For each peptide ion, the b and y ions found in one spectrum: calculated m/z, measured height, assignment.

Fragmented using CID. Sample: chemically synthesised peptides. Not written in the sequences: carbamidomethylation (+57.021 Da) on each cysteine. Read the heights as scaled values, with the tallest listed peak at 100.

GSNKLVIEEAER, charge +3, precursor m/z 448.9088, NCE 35
145.0608 3 b2
175.1190 13 y1
250.6450 3 b5(2+)
252.6243 6 y4(2+)
259.1037 1 b3
300.1792 19 b6(2+)
304.1616 23 y2
317.1456 29 y5(2+)
356.7213 85 b7(2+)
373.6876 83 y6(2+)
375.1987 59 y3
387.1987 9 b4
421.2425 64 b8(2+)
423.2218 36 y7(2+)
479.7638 10 y8(2+)
485.7638 74 b9(2+)
500.2827 14 b5
504.2412 70 y4
521.2824 12 b10(2+)
543.8113 4 y9(2+)
585.8037 14 b11(2+)
599.3511 100 b6
600.8328 45 y10(2+)
633.2839 64 y5
644.3488 9 y11(2+)
712.4352 33 b7
746.3679 16 y6
841.4778 13 b8

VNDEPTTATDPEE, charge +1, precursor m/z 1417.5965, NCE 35
590.2304 1 y5
656.2886 1 b6
757.3363 9 b7
762.3152 7 y7
828.3734 21 b8
929.4211 10 b9
960.4156 47 y9
1044.4480 100 b10
1089.4583 8 y10
1204.4852 3 y11
1270.5433 22 b12

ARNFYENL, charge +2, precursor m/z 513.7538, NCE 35
228.1455 14 b2
245.1321 2 b4(2+)
246.1448 44 y2
342.1884 4 b3
375.1874 25 y3
391.1850 10 b6(2+)
448.2065 86 b7(2+)
478.2352 5 y7(2+)
489.2568 25 b4
538.2507 16 y4
652.3202 60 b5
685.3192 2 y5
781.3628 100 b6
799.3621 10 y6
895.4057 50 b7

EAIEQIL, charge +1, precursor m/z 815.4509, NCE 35
314.1711 2 b3
373.2445 2 y3
443.2137 3 b4
502.2871 3 y4
571.2722 19 b5
615.3712 3 y5
684.3563 100 b6

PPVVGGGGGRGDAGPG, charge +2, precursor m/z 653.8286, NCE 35
195.1128 2 b2
230.1135 4 y3
294.1812 18 b3
301.1506 2 y4
343.6645 2 y8(2+)
393.2496 27 b4
416.1776 2 y5
417.7327 3 b10(2+)
429.1967 3 y11(2+)
446.2434 3 b11(2+)
450.2711 9 b5
457.7074 4 y12(2+)
473.1991 4 y6
503.7569 71 b12(2+)
507.2926 12 b6
539.2755 16 b13(2+)
556.7758 7 y14(2+)
564.3140 4 b7
567.7861 21 b14(2+)
605.3022 69 y15(2+)
616.3126 31 b15(2+)
621.3355 18 b8
629.3002 4 y7
678.3569 2 b9
686.3217 5 y8
743.3431 10 y9
800.3646 15 y10
834.4581 6 b10
857.3860 32 y11
891.4796 1 b11
914.4075 100 y12
1006.5065 6 b12
1013.4759 56 y13
1077.5436 5 b13
1112.5443 15 y14
1134.5651 8 b14
1209.5970 14 y15

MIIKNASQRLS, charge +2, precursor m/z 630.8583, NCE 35
245.1318 8 b2
358.2159 4 b3
375.2350 4 y3
443.7444 2 b8(2+)
452.2540 12 y8(2+)
486.3109 2 b4
503.2936 3 y4
508.7960 27 y9(2+)
521.7949 10 b9(2+)
565.3380 15 y10(2+)
578.3370 100 b10(2+)
590.3256 11 y5
600.3538 5 b5
661.3628 13 y6
671.3909 3 b6
758.4229 3 b7
775.4057 49 y7
886.4815 2 b8
903.5007 15 y8
1016.5847 8 y9

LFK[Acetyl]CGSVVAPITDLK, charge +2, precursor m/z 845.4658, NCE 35
260.1969 3 y2
261.1598 1 b2
375.2238 3 y3
431.2653 24 b3
476.2715 9 y4
478.2948 2 y9(2+)
502.7653 1 b9(2+)
551.2917 1 b10(2+)
589.3555 3 y5
591.2960 9 b4
607.8337 1 b11(2+)
630.3369 2 y12(2+)
648.3174 4 b5
658.3575 2 b12(2+)
686.4083 100 y6
715.8710 73 b13(2+)
735.3494 9 b6
757.4454 87 y7
772.4131 4 b14(2+)
788.9238 7 y14(2+)
834.4178 25 b7
856.5139 67 y8
933.4863 42 b8
955.5823 24 y9
1004.5234 46 b9
1042.6143 17 y10
1099.6357 44 y11
1101.5762 2 b10
1214.6602 9 b11
1259.6664 54 y12
1315.7079 4 b12
1429.7720 5 y13
1430.7349 9 b13
1543.8188 5 b14

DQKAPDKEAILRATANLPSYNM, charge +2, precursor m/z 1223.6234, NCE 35
372.1878 1 b3
443.2249 14 b4
540.2776 3 b5
611.2494 42 y5
619.3033 1 y11(2+)
655.3046 11 b6
724.3334 13 y6
783.3995 2 b7
804.9388 1 b15(2+)
838.3763 5 y7
861.9603 9 b16(2+)
896.4747 4 y16(2+)
909.4135 8 y8
912.4421 4 b8
918.5023 14 b17(2+)
967.0287 3 b18(2+)
983.4792 3 b9
1002.5146 4 y18(2+)
1010.4612 9 y9
1038.0331 19 y19(2+)
1081.4983 2 y10
1092.0764 18 b20(2+)
1096.5634 5 b10
1102.0806 7 y20(2+)
1149.0979 42 b21(2+)
1166.1099 100 y21(2+)
1209.6473 4 b11
1237.5994 11 y11
1350.6835 12 y12
1365.7485 8 b12
1436.7856 7 b13
1463.7675 5 y13
1534.8046 16 y14
1537.8333 4 b14
1608.8704 11 b15
1663.8472 12 y15
1722.9133 13 b16
1791.9421 30 y16
1835.9974 40 b17
1906.9691 2 y17

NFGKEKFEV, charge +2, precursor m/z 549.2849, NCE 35
247.1288 4 y2
262.1186 31 b2
319.1401 10 b3
390.2185 6 y6(2+)
394.1973 6 y3
418.7292 22 y7(2+)
426.2242 16 b7(2+)
447.2350 86 b4
490.7455 100 b8(2+)
492.2635 57 y8(2+)
522.2922 16 y4
576.2776 12 b5
651.3348 29 y5
704.3726 18 b6
779.4298 14 y6
836.4512 100 y7
851.4410 16 b7
980.4836 8 b8

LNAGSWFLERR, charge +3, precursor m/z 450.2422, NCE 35
166.1137 1 y2(2+)
228.1343 17 b2
299.1714 4 b3
453.7509 2 y6(2+)
497.2669 12 y7(2+)
525.7776 16 y8(2+)
561.2961 100 y9(2+)
573.3467 2 y4
618.3176 39 y10(2+)

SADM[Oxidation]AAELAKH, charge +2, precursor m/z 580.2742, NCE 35
274.1034 12 b3
284.1717 13 y2
355.2088 14 y3
370.2085 2 y7(2+)
421.1388 9 b4
443.7262 59 y8(2+)
468.2929 25 y4
492.1759 20 b5
501.2397 100 y9(2+)
536.7582 8 y10(2+)
563.2130 9 b6
597.3355 22 y5
668.3726 43 y6
692.2556 12 b7
739.4097 43 y7
805.3397 17 b8
876.3768 32 b9
886.4451 9 y8
1001.4720 10 y9
1004.4717 18 b10